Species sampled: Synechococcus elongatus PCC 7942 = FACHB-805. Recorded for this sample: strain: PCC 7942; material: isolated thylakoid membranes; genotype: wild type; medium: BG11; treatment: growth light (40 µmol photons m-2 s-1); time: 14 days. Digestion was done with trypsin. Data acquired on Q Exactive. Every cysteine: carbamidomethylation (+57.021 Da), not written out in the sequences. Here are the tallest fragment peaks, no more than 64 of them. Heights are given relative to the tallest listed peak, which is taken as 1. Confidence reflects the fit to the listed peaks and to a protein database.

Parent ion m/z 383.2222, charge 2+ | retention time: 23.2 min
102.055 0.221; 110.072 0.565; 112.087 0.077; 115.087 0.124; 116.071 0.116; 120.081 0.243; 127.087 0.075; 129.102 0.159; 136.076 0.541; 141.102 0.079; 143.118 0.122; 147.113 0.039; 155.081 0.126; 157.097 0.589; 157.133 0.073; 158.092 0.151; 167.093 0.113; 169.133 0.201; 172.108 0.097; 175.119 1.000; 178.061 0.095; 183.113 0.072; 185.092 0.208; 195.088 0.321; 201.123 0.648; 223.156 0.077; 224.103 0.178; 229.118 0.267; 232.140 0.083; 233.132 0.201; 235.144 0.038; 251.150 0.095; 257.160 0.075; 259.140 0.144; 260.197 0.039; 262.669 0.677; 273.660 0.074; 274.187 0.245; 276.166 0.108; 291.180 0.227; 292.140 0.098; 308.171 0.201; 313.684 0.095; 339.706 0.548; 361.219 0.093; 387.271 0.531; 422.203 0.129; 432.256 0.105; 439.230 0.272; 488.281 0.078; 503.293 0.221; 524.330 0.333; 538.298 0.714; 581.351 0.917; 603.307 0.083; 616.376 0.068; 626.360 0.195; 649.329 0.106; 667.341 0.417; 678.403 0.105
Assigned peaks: 175.119 y1 +R; 274.187 y2 +V; 387.271 y3 +L; 524.330 y4 +H; 262.669 y4^2; 581.351 y5 +G; 291.180 y5^2; 678.403 y6 +P; 339.706 y6^2; 185.092 b2 +SP; 158.092 y1-NH3; 257.160 y2-NH3; 224.103 b3-H2O; 157.097 a2; 127.087 internal-PG-CO; 155.081 internal-PG; 167.093 internal-GH-CO; 195.088 internal-GH; 223.156 internal-HL-CO; 251.150 internal-HL; 292.140 internal-PGH; 308.171 internal-GHL; 110.072 immonium H; 112.087 immonium R-NH3
Peptide candidates:
1. SPGHLVR | near certain, 99%
Modified residues: none | Monoisotopic mass: 764.4293 Da | Error: +0.7 ppm | Share of listed intensity explained: 54% | Precursor neutral mass: 764.430 Da